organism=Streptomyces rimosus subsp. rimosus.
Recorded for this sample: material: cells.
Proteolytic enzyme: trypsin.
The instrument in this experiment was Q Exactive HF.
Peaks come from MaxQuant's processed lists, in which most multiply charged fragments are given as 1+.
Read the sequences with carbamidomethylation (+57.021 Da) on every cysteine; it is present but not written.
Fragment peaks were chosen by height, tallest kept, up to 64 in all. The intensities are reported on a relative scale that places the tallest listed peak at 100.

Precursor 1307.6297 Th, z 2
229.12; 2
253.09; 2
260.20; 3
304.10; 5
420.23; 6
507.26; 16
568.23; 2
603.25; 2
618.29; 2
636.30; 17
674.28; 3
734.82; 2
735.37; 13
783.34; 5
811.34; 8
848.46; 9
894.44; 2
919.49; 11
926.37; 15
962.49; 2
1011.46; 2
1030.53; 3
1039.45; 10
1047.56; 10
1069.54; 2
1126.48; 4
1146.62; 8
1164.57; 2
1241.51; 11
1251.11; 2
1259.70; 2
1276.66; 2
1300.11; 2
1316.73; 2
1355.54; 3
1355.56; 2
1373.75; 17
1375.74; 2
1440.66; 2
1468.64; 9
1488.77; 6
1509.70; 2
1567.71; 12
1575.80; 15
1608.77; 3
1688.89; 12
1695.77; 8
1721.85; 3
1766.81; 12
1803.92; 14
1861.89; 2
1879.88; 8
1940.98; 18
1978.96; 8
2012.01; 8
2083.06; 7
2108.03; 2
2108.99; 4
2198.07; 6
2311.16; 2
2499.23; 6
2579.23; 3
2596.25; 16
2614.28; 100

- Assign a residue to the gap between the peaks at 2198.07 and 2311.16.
  A gap of 113.09 fits leucine or isoleucine (L/I), residue mass 113.08.

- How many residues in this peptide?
  Length: 25 residues.

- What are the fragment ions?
  y2+ (260.20) | y3+ (420.23) | y4+ (507.26) | y5+ (636.30) | y6+ (735.37) | y7+ (848.46) | y8+ (919.49) | y9+ (1047.56) | y10+ (1146.62) | y11+ (1259.70) | y12+ (1316.73) | y13+ (1373.75) | y14+ (1488.77) | y15+ (1575.80) | y16+ (1688.89) | y17+ (1803.92) | y18+ (1940.98) | y19+ (2012.01) | y20+ (2083.06) | y21+ (2198.07) | y22+ (2311.16) | y24+ (2499.23) | b3+ (304.10) | b6+ (603.25) | b7+ (674.28) | b8+ (811.34) | b9+ (926.37) | b10+ (1039.45) | b11+ (1126.48) | b12+ (1241.51) | b14+ (1355.56) | b15+ (1468.64) | b15++ (734.82) | b16+ (1567.71) | b17+ (1695.77) | b18+ (1766.81) | b19+ (1879.88) | b20+ (1978.96) | y5-H2O+ (618.29) | y9-NH3+ (1030.53) | y18-NH3++ (962.49) | b19-H2O+ (1861.89) | a8+ (783.34) | a10+ (1011.46) | int ID (229.12) | int HD (253.09)

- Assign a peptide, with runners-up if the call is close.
  DGMIDAAHDLSDGGLVQALVESCLK, 0.99

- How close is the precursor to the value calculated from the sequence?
  With a calculated m/z of 1307.6280, the error comes to +1.3 ppm.

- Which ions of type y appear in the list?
  y2, y3, y4, y5, y6, y7, y8, y9, y10, y11, y12, y13, y14, y15, y16, y17, y18, y19, y20, y21, y22 and y24.